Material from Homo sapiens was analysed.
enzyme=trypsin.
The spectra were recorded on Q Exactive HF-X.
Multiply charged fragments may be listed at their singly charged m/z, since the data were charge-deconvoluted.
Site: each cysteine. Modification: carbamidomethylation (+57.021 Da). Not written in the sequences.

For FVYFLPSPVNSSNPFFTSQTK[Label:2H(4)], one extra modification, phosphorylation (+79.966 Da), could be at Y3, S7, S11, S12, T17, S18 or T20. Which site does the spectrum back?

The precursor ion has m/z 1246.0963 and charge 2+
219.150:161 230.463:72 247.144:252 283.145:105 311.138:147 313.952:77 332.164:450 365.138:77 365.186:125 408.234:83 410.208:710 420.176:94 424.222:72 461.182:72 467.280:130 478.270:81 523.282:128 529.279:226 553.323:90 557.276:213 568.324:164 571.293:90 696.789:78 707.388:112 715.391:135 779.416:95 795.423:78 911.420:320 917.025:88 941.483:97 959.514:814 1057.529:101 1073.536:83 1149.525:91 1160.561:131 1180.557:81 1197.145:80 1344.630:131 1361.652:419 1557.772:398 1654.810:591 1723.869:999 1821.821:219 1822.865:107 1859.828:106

b3 at 410.208, y16^2 at 911.420 and y16 at 1821.821 can be matched with the modification on S7, but not with it on Y3. There is a fit between y12 at 1361.652 and y14 at 1557.772 and S7, and none between y12 at 1361.652 and y14 at 1557.772 and S11. The ions y12 at 1361.652 and y14 at 1557.772 fit S7 and not S12. The site of modification is S7; the peptide is FVYFLPS[Phospho]PVNSSNPFFTSQTK[Label:2H(4)].

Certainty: very strong
Peak assignments: 467.280 y4 | 568.324 y5 | 715.391 y6 | 959.514 y8 | 1361.652 y12 | 1557.772 y14 | 1821.821 y16 | 911.420 y16^2 | 247.144 b2 | 410.208 b3 | 557.276 b4 | 1344.630 y12-NH3 | 1723.869 y16-H3PO4 | 219.150 a2 | 529.279 a4 | 283.145 YF-CO internal | 311.138 YF internal | 424.222 YFL internal | 461.182 PS[Phospho]PV internal